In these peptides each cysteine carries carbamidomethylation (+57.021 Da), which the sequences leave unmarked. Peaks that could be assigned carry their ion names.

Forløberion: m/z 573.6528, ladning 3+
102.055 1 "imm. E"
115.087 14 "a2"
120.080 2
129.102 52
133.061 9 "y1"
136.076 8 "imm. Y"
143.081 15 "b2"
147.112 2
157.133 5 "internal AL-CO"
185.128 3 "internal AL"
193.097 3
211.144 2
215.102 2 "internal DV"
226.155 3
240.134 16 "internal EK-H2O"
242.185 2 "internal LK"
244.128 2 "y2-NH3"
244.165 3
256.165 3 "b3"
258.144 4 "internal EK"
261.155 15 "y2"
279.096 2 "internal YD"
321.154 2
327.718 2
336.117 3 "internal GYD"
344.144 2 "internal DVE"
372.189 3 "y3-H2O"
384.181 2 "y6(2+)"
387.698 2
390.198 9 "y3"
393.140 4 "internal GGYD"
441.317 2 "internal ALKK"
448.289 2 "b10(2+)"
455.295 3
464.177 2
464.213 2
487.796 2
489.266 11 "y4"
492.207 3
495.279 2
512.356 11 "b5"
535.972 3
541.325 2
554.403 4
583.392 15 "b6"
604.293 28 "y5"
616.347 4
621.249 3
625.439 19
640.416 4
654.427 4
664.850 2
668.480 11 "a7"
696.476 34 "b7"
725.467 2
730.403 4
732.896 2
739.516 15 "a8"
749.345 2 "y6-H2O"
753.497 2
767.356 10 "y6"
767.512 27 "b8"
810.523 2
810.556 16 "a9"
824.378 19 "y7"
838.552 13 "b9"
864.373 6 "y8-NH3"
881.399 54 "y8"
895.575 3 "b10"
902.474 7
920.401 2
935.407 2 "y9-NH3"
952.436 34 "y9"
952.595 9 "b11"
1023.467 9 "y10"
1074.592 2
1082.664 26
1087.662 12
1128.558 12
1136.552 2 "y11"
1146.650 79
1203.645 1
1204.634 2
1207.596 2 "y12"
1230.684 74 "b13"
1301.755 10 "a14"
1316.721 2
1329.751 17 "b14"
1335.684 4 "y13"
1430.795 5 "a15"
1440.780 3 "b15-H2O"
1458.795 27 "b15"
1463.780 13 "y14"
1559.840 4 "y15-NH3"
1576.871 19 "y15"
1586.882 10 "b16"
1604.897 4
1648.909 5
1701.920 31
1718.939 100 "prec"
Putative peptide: AALKKALAAGGYDVEKN [very strong]
Chemical formula: C76H127N21O24; Calculated monoisotopic mass: 1717.9363 Da; Error: +0.2 ppm; Explained intensity: 69%; Bond coverage: 15 of 16; Taxon: Homo sapiens; Precursor neutral mass: 1717.937 Da; Residues whose order the peaks leave open: none

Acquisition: Organism of origin: Homo sapiens. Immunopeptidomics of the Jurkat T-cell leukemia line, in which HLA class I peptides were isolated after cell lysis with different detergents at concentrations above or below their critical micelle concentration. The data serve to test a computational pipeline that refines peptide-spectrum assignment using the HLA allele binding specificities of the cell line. Sample conditions: strain: Jurkat; material: cells; health: T-cell acute lymphoblastic leukemia; treatment: lysis with sodium deoxycholate; dose: 0.25% (w/v); extract: HLA class I immunoprecipitation (W6/32); fraction: pooled even fractions. Prep note: protease digestion skipped. The mass spectrometer was Orbitrap Fusion Lumos.